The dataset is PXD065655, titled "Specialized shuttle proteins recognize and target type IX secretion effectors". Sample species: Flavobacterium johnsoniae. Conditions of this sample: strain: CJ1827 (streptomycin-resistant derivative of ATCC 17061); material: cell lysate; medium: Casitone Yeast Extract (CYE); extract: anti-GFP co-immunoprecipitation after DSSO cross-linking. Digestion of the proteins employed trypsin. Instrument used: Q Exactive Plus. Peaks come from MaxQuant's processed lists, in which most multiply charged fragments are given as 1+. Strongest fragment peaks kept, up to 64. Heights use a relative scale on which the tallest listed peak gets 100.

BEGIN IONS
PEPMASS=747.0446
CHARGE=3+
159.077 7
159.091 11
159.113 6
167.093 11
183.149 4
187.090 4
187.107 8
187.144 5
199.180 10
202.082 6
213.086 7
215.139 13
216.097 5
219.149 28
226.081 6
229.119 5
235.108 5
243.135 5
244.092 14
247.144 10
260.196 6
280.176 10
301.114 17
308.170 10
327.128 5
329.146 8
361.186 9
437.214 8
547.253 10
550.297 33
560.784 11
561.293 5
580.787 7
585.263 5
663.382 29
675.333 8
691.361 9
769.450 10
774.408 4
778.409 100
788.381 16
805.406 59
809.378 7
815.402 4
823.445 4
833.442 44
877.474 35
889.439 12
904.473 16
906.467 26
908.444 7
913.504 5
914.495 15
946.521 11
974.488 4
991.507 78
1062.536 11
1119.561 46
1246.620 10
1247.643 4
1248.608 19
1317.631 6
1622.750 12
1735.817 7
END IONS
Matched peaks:
y2+ +IK: 260.20
y6+: 691.36
y7+ +N: 805.41
y8+ +V: 904.47
y10+ +AS: 1062.54
y11+ +G: 1119.56
b2+ +H[Carbamidomethyl]I: 308.17
b3+ +E: 437.21
b4+ +L: 550.30
b5+ +I: 663.38
b6+ +D: 778.41
b7+ +V: 877.47
b8+ +N: 991.51
b9++ +E: 560.78
b11+ +GA: 1248.61
y7-NH3+: 788.38
b8-NH3+: 974.49
b10-NH3++: 580.79
b12-H2O+: 1317.63
a1+: 167.09
a2+: 280.18
internal AS: 159.08
internal SV-CO: 159.11
internal SV: 187.11
internal TI-CO: 187.14
internal NS: 202.08
internal TI: 215.14
internal GAS: 216.10
internal NE-H2O: 226.08
internal ID: 229.12
internal IE: 243.14
internal NE: 244.09
internal NEG: 301.11
internal DVN: 329.15
Sequence: H[Carbamidomethyl]IELIDVNEGASVNSNETIK (prob. 45%); alternatively [Carbamidomethyl]-HIELIDVNEGASVNSNETIK (prob. 25%)
Observed mass: 2238.112 Da